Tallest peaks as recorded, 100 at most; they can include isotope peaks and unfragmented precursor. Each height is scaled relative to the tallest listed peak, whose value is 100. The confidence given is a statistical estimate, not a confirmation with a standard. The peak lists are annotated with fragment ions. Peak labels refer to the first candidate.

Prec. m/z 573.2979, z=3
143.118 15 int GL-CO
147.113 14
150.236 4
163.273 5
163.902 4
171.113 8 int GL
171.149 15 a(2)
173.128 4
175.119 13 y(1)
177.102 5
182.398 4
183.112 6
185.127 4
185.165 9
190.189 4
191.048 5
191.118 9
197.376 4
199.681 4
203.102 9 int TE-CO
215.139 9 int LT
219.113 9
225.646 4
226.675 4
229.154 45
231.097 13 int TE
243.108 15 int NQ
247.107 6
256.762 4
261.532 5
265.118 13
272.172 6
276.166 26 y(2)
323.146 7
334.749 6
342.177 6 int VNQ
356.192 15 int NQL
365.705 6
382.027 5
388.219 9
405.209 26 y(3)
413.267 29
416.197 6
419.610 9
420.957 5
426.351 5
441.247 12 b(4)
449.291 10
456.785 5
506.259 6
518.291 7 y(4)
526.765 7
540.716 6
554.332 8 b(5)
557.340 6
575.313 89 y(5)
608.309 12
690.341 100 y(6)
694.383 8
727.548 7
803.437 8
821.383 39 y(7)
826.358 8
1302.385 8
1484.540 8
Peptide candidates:
1. VVNQLLTEMDGLETR (very high, 99%)
Molecular formula: C72H124N20O26S; Calculated mass: 1716.8716 Da; Backbone bonds with an ion: 9 of 14; Species: Mus musculus; Measured neutral mass: 1716.872 Da; Order not fixed by the main ion series: V1-Q4, L6-E8

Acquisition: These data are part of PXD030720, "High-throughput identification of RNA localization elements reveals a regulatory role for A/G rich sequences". Sample from Mus musculus. Recorded for this sample: material: RNA pull-down eluate from differentiated neuronal cell lysate; extract: desthiobiotinylated RNA affinity purification. The protease here was trypsin. Mass spectrometer: Q Exactive HF. Fragment m/z values are singly charged equivalents where a charge could be assigned, and as recorded otherwise.